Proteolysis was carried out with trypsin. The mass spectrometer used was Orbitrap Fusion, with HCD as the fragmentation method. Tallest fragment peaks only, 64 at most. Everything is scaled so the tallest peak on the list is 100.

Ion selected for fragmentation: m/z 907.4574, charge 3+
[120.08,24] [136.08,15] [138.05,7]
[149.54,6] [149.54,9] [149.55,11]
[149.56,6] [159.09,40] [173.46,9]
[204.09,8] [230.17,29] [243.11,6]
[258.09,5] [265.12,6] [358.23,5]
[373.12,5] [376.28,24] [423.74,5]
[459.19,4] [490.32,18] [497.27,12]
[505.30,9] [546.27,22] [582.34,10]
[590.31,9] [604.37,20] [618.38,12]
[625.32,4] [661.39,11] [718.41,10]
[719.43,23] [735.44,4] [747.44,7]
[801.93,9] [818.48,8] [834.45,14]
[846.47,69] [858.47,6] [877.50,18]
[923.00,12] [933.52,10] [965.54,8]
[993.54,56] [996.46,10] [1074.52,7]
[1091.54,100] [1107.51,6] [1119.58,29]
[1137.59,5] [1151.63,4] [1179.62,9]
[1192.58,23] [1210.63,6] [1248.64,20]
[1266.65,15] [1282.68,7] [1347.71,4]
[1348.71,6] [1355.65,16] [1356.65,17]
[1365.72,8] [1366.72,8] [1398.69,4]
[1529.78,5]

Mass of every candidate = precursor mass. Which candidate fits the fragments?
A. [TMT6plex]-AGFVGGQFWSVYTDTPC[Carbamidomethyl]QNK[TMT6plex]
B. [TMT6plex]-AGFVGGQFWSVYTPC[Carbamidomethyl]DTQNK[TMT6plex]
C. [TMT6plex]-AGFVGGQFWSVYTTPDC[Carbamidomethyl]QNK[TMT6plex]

B, peptide [TMT6plex]-AGFVGGQFWSVYTPC[Carbamidomethyl]DTQNK[TMT6plex]. How many b and y ions match? 17 for A, 19 for B and 17 for C.

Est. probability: 0.99
Peaks accounted for:
mz,ion
1091.54,y7
846.47,b7
993.54,b8
159.09,imm W
230.17,tag ion
376.28,y1
120.08,imm F
1192.58,y8
719.43,y4
546.27,y7++
1248.64,b10-H2O
604.37,b4
490.32,y2
1356.65,y9 iso1
1355.65,y9
1266.65,b10
136.08,imm Y
834.45,y5
618.38,y3
661.39,b5
718.41,b6
1179.62,b9
505.30,b3
1366.72,b11 iso1
965.54,a8
818.48,a7
1365.72,b11
1074.52,y7-NH3
265.12,internal-YT
243.11,internal-QN
1348.71,b11-H2O iso1
258.09,internal-PC[Carbamidomethyl]
373.12,internal-PC[Carbamidomethyl]D
358.23,b2
1347.71,b11-H2O
1151.63,a9
459.19,internal-DTQN